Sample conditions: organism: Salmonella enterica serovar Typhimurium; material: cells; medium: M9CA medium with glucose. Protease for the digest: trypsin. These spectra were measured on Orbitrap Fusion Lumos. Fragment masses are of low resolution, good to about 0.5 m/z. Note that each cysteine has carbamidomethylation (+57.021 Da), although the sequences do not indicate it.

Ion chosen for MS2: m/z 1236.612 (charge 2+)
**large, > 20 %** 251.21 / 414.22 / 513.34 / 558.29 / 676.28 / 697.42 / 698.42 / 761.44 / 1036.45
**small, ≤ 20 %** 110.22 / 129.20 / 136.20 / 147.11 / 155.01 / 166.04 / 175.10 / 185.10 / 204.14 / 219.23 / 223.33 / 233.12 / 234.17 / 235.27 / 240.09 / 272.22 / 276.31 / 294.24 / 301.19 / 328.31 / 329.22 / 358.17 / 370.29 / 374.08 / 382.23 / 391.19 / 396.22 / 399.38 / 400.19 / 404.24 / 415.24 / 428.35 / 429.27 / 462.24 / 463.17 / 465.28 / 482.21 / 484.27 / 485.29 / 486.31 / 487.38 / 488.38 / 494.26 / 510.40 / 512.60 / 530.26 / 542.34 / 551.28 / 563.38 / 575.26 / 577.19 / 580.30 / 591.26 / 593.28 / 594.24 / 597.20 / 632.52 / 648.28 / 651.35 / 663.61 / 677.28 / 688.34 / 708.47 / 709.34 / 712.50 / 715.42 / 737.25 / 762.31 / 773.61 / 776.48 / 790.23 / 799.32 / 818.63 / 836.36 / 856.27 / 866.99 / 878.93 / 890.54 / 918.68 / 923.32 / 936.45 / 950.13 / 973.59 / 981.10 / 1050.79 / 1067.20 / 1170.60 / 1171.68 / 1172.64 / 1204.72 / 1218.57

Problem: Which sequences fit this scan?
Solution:
  LHYVYPYPHVDDVIPLM(ox)AEGK: 99%

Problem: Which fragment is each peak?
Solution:
- immonium H, 110.22
- y1-H2O, 129.20
- immonium Y, 136.20
- y1, 147.11
- y2, 204.14
- b2-H2O, 233.12
- b2, 251.21
- b3-H2O, 396.22
- y4, 404.24
- b3, 414.22
- b3 isotope, 415.24
- a4, 485.29
- b4, 513.34
- y5, 551.28
- y11-H2O++, 593.28
- a5, 648.28
- b5, 676.28
- b5 isotope, 677.28
- y7, 761.44
- y7 isotope, 762.31
- b6, 773.61
- b7, 936.45
- y9, 973.59
- b9, 1170.60

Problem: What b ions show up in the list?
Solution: b2, b3, b4, b5, b6, b7 and b9.

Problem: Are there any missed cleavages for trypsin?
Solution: Missed sites: 0.